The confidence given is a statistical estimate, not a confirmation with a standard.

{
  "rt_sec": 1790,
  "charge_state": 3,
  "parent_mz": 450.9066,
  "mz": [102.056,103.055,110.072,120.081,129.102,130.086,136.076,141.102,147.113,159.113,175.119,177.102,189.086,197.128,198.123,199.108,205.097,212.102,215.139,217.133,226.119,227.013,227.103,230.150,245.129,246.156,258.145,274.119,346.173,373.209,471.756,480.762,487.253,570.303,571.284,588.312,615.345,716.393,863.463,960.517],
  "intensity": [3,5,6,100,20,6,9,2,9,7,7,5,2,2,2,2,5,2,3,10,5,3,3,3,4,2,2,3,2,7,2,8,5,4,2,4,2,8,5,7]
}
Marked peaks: y1 = 147.11, y3 = 373.21, y4 = 487.25, y5 = 615.35, y6 = 716.39, y7 = 863.46, y8 = 960.52, y8 2+ = 480.76, b2 = 205.10, y1-H2O = 129.10, y1-NH3 = 130.09, y2-H2O = 258.15, y8-H2O 2+ = 471.76, b3-H2O = 274.12, a2 = 177.10, internal VP = 197.13, internal PE-CO = 199.11, internal NP = 212.10, internal PF-CO = 217.13, internal PE = 227.10, internal TK = 230.15, internal PF = 245.13, internal PFTKN = 588.31, E immonium = 102.06, F immonium = 120.08
Proposed peptide: FGSVPFTKNPEK
How sure: 99%
PTMs: none
Calculated mass: 1349.6980 Da
Mass error: +0.0 ppm
Matched intensity: 79%
Backbone bonds with an ion: 8 of 11
Protein match: Exocyst complex component 7 (EXOC7, Q9UPT5)
Position in protein: 703-714
Species: Homo sapiens
Stretches of unproven order: F1-G2, S3-V4, P10-E11

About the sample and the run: Sampled organism(s): Homo sapiens. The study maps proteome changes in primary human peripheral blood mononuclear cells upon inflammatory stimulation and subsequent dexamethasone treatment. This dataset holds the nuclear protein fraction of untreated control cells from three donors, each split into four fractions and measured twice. The protein sample was treated with trypsin for digestion. Fragment ions were generated by HCD.